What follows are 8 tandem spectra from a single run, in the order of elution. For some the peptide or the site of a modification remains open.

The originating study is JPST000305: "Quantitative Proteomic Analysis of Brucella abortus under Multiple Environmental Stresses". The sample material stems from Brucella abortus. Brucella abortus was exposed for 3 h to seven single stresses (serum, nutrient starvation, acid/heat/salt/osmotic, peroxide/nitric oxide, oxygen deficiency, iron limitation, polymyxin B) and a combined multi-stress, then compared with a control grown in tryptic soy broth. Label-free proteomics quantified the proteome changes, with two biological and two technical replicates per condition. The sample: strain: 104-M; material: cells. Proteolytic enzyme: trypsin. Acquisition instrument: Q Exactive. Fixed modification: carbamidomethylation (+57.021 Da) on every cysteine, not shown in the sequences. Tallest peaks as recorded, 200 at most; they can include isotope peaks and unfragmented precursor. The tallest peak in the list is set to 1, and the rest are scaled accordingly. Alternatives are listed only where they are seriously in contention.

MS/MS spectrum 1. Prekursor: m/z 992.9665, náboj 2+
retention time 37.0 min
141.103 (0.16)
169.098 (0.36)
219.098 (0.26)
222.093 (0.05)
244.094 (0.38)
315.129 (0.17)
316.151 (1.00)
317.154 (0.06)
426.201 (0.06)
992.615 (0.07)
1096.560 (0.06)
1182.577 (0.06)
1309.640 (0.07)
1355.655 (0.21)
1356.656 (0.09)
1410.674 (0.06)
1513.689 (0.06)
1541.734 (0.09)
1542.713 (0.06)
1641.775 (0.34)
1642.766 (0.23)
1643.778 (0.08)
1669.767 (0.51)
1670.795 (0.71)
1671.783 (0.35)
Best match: NEAPMGGTRPVAGATMQPAE
Probability correct: 90%
Order taken from the database: N1-E2, P4-A14, A19-E20
Fragment ions: 219.098 is y2, 316.151 is y3, 1670.795 is y17, 244.094 is b2, 315.129 is b3, 1309.640 is b14, 1410.674 is b15, 1541.734 is b16, 1669.767 is b17, 426.201 is y4-H2O, 141.103 is internal AP-CO, 169.098 is internal AP, 317.154 is y3 isotope

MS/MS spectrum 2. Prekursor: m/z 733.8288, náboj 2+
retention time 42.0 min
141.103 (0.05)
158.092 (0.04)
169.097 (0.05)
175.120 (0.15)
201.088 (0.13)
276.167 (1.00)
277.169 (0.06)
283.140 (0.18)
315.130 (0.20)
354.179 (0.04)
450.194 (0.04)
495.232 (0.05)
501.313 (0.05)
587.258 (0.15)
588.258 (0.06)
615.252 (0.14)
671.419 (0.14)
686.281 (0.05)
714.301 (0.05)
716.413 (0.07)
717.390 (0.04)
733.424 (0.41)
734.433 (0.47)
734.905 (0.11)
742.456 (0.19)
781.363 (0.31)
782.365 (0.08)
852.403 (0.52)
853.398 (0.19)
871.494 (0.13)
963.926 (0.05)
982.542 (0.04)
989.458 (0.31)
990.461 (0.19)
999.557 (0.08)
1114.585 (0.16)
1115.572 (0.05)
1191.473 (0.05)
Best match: AENYHAGWFDTR
Probability correct: 99%
Order taken from the database: A1-E2, G7-D10
Fragment ions: 175.120 is y1, 276.167 is y2, 781.363 is y6, 852.403 is y7, 989.458 is y8, 495.232 is y8++, 201.088 is b2, 315.130 is b3, 615.252 is b5, 686.281 is b6, 1191.473 is b10, 158.092 is y1-NH3, 587.258 is a5, 277.169 is y2 isotope, 588.258 is a5 isotope, 782.365 is y6 isotope, 990.461 is y8 isotope

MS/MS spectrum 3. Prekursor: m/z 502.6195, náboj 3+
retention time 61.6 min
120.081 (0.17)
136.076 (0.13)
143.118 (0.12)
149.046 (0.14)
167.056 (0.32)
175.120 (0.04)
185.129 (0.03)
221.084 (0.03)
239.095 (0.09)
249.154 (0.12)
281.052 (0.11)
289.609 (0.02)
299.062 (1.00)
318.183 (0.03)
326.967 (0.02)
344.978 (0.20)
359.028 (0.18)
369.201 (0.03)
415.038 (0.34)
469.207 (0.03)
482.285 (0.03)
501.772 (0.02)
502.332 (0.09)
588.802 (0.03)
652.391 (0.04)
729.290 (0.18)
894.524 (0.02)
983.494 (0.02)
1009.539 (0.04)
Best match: GILNVDEIAVLGHR
Probability correct: 90%
Order taken from the database: G1-V5, E7-I8, A9-V10, G12-H13
Fragment ions: 175.120 is y1, 369.201 is y3, 482.285 is y4, 652.391 is y6, 894.524 is y8, 1009.539 is y9, 318.183 is y6-NH3++, 143.118 is a2

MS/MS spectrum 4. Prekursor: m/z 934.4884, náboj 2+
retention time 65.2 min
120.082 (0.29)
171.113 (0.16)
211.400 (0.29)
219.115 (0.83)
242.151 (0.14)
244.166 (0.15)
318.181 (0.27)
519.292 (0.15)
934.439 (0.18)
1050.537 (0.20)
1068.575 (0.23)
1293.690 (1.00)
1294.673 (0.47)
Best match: FAVAADPQGAVFSLYSPK
Probability correct: 90%
Order taken from the database: F1-A2, A4-D6, P7-Q8, G9-S16, P17-K18
Fragment ions: 244.166 is y2, 1068.575 is y10, 1293.690 is y12, 219.115 is b2, 318.181 is b3, 171.113 is internal AV, 242.151 is internal AVA, 120.082 is imm F

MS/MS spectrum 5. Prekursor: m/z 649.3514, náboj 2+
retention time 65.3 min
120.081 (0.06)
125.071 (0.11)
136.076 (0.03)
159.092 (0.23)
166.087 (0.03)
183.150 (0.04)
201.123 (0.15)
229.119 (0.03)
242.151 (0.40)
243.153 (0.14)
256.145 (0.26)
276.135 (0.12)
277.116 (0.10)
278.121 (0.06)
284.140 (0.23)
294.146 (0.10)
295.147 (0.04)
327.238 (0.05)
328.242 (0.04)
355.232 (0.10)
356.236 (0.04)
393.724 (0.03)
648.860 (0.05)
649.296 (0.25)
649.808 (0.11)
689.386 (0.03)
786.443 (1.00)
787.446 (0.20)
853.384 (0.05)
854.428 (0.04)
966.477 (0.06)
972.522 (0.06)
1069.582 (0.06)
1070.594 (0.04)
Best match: DLPWPSVTGLGR
Probability correct: 90%
Order taken from the database: D1-L2, S6-R12
Fragment ions: 689.386 is y7, 786.443 is y8, 393.724 is y8++, 972.522 is y9, 1069.582 is y10, 229.119 is b2, 201.123 is a2, 256.145 is internal PW-CO, 284.140 is internal PW, 159.092 is imm W, 787.446 is y8 isotope, 1070.594 is y10 isotope

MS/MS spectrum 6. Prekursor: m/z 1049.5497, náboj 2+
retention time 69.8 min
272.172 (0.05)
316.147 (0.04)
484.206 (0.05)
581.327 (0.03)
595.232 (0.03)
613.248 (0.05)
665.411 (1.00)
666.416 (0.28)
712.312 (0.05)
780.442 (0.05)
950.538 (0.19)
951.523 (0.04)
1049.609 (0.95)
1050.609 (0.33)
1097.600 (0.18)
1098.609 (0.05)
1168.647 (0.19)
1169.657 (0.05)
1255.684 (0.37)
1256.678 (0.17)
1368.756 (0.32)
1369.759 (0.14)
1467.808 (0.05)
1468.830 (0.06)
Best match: EGLDSEVLSAFGIDPAPKPR
Probability correct: 90%
Order taken from the database: E1-E6, G12-I13, P15-K18, P19-R20
Fragment ions: 272.172 is y2, 665.411 is y6, 780.442 is y7, 950.538 is y9, 1097.600 is y10, 1168.647 is y11, 1255.684 is y12, 1368.756 is y13, 1467.808 is y14, 484.206 is b5-H2O, 613.248 is b6-H2O, 712.312 is b7-H2O, 666.416 is y6 isotope, 1098.609 is y10 isotope, 1169.657 is y11 isotope, 1256.678 is y12 isotope, 1369.759 is y13 isotope

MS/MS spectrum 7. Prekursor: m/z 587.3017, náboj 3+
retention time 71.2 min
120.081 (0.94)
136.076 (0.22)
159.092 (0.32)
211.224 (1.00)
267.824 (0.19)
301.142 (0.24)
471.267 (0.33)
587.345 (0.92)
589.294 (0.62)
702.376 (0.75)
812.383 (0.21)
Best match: TPQEQLDFVLEEVGR
Probability correct: 60%
Not ruled out: something else, 40%
Fragment ions: 589.294 is y5, 702.376 is y6, 812.383 is b7, 120.081 is imm F

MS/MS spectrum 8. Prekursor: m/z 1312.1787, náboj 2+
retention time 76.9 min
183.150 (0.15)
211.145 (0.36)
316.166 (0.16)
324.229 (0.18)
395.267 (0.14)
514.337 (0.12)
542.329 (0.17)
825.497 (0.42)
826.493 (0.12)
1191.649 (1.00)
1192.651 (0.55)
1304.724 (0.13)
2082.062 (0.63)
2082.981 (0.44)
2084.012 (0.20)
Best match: AFPLLPDFDTSDLPGPDAPVALAQR
Probability correct: 60%
Not ruled out: something else, 40%
Fragment ions: 825.497 is y8, 1191.649 is y12, 1304.724 is y13, 316.166 is b3, 542.329 is b5, 514.337 is a5, 183.150 is internal PL-CO, 211.145 is internal PL, 324.229 is internal PLL, 826.493 is y8 isotope, 1192.651 is y12 isotope